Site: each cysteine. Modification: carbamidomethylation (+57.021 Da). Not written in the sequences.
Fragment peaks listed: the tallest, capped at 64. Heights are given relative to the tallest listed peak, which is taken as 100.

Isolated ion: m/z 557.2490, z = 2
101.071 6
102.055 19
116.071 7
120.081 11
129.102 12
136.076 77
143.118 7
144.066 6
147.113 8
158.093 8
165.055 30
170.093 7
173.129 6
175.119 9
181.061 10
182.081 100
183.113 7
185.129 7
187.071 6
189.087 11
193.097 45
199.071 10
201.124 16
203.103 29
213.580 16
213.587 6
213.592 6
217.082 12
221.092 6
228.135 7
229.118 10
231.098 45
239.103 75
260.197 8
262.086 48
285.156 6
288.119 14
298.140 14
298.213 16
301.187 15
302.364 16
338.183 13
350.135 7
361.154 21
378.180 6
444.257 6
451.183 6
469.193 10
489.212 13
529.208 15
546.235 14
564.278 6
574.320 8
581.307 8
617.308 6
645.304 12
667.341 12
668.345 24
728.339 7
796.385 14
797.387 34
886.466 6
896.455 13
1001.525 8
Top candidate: NM[Oxidation]VQGVTEGY (very strong, 99%)
Modifications: oxidation on M2
Chemical formula: C46H72N12O18S
Share of listed intensity explained: 45%
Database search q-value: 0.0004
Source protein: Large ribosomal subunit protein uL6 (rplF, Q5ZYM8)
Protein positions: 76-85
Taxon: Legionella pneumophila
Marked peaks: 101.071: imm(Q); 102.055: imm(E); 136.076: imm(Y); 182.081: y1; 221.092: y2-H2O; 239.103: y2; 262.086: b2; 285.156: internal VQG; 288.119: internal TEG; 350.135: y3-H2O; 361.154: b3; 451.183: y4-H2O; 469.193: y4; 489.212: b4; 529.208: b5-NH3; 546.235: b5; 581.307: b6-CH4SO; 617.308: a6; 645.304: b6; 728.339: b7-H2O

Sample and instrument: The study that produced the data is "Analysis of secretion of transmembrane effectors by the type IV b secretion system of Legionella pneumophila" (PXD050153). The sample was taken from Legionella pneumophila. The protein sample was treated with trypsin for digestion. Instrument: Q Exactive; fragmentation: HCD.